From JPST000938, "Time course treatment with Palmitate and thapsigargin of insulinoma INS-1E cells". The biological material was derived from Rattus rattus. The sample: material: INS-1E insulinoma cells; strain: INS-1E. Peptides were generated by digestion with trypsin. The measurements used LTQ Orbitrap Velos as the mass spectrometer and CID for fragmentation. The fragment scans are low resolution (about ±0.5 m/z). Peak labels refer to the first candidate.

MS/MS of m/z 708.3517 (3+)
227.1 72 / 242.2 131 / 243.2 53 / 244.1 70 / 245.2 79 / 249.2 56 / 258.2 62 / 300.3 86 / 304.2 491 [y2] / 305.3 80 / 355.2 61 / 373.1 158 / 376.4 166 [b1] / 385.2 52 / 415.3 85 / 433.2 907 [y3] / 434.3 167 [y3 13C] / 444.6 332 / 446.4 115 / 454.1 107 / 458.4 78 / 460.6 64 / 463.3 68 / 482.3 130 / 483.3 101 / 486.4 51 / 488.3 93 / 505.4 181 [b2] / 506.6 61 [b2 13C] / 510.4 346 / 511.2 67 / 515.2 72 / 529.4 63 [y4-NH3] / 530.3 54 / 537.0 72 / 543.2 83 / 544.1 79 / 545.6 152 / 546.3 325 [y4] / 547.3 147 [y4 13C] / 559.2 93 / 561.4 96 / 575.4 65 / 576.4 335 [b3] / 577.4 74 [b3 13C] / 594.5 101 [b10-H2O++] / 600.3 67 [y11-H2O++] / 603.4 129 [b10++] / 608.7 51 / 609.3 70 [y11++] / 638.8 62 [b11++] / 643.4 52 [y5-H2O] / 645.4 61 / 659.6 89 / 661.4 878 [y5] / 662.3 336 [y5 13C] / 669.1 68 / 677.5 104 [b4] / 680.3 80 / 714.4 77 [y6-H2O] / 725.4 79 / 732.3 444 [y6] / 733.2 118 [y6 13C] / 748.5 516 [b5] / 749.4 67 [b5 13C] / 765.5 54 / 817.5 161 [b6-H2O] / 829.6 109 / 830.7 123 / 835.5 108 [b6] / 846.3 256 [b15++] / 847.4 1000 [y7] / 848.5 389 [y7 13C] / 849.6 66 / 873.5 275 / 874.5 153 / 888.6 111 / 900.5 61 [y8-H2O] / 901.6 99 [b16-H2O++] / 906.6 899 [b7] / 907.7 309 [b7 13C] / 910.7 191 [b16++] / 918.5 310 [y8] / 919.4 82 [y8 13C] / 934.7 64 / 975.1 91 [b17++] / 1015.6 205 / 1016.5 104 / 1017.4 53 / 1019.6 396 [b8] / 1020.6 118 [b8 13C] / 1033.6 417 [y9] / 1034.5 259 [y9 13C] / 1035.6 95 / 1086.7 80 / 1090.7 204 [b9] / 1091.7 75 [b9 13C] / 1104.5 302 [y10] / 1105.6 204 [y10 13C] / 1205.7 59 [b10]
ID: [+304.2054]-AEATASALADADADLEER - firm
Mods: an iTRAQ 8-plex tag on the N-terminus | Formula: C80[13C]7H143N24[15N]O36 | Calculated mass: 2122.0333 Da | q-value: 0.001 | Measured neutral mass: 2122.033 Da | Stretches of unproven order: none